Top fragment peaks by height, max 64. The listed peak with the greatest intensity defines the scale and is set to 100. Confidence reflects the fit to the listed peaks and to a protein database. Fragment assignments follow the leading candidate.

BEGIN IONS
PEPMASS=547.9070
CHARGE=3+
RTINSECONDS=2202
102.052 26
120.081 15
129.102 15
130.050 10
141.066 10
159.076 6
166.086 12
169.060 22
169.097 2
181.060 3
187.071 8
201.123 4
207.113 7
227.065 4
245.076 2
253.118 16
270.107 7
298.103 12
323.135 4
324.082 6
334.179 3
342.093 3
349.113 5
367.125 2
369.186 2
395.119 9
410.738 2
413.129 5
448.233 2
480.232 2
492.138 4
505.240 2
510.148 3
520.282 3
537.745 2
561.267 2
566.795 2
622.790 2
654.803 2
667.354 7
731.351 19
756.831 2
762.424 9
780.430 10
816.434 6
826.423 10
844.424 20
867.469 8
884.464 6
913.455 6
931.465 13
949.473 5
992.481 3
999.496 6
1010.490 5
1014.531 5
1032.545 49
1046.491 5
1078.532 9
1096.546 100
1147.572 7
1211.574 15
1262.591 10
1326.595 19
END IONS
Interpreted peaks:
| m/z | ion |
|---|---|
| 120.081 | imm(F) |
| 159.076 | a2 |
| 166.086 | y1 |
| 169.060 | b2-18 |
| 187.071 | b2 |
| 201.123 | LS internal |
| 227.065 | ED-18 internal |
| 245.076 | ED internal |
| 253.118 | y2 |
| 298.103 | b3-18 |
| 369.186 | PDR internal |
| 413.129 | b4-18 |
| 654.803 | y11-18^2 |
| 731.351 | PDRSM(+15.99)K internal |
| 756.831 | y13^2 |
| 884.464 | y7 |
| 999.496 | y8 |
| 1032.545 | y9-64 |
| 1078.532 | y9-18 |
| 1096.546 | y9 |
| 1147.572 | y10-64 |
| 1211.574 | y10 |
| 1326.595 | y11 |
Match: EGEDDPDRSM(+15.99)KLSF
Confidence: near certain
Modified residues: oxidation on M10
Formula: C67H104N18O28S
Calculated mass: 1640.6988 Da
Matched intensity: 57%
Protein: Chromogranin-A (Chga, P26339)
Position in protein: 375-388
Precursor neutral mass: 1640.699 Da

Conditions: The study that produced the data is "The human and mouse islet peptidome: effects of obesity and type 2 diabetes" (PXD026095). Organisms in this study: Homo sapiens and Mus musculus. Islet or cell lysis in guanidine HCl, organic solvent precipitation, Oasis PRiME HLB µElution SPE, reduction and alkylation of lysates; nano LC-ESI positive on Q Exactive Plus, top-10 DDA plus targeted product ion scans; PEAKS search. The peptides were not produced by a protease digestion step.